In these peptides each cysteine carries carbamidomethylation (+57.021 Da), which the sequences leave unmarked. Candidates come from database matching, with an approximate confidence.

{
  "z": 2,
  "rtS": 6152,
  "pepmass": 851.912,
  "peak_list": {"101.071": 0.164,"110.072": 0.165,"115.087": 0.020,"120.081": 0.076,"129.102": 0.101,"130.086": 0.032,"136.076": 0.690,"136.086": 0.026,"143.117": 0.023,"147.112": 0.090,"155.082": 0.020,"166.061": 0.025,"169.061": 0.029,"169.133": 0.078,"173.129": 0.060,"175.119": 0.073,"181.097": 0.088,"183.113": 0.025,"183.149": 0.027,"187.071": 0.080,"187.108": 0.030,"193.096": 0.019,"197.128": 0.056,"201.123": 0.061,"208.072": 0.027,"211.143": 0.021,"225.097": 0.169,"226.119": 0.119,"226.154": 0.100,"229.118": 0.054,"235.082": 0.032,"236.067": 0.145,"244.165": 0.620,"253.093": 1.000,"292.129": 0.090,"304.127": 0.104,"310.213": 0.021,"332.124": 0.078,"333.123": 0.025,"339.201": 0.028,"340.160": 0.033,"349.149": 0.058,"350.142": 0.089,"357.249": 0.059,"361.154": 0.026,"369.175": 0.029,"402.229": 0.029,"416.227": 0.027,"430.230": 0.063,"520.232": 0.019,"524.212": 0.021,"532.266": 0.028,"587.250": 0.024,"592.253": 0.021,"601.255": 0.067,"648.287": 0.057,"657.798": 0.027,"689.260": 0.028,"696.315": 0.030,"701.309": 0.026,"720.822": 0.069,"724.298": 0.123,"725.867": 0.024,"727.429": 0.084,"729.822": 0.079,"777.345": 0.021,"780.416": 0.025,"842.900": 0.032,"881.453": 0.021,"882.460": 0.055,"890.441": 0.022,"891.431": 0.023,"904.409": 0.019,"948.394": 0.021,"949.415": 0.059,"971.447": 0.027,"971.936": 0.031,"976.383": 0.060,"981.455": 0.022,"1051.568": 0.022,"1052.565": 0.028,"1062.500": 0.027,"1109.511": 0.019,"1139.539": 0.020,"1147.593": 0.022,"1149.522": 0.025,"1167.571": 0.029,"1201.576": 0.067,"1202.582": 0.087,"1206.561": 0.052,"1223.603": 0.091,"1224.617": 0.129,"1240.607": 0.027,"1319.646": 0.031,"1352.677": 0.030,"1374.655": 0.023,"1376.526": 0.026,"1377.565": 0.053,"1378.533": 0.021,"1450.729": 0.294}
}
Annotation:
727.429: y7
1139.539: y10
1240.607: y11
1450.729: y13
725.867: y13^2
253.093: b2
350.142: b3
724.298: b6
976.383: b8
601.255: b10^2
657.798: b11^2
701.309: b12^2
729.822: b13^2
235.082: b2-H2O
592.253: b10-H2O^2
720.822: b13-H2O^2
777.345: b14-H2O^2
225.097: a2
948.394: a8
842.900: precursor-H2O^2
339.201: int PQL
101.071: immonium Q
110.072: immonium H
Sequence: DHPLTCDHPQLSGLL 99%
Theoretical neutral mass: 1701.8145 Da
Intensity explained: 36%
Bonds covered: 10 of 14
Organism: Homo sapiens
Measured neutral mass: 1701.809 Da
Specificity: one end was not made by the enzyme

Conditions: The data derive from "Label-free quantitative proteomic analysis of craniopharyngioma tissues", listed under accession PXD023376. Organism of origin: Homo sapiens. Sample details: material: tumor tissue; clinical group: adamantinomatous craniopharyngioma. Proteolysis: trypsin. The spectra come from Q Exactive Plus, and fragmentation was by HCD.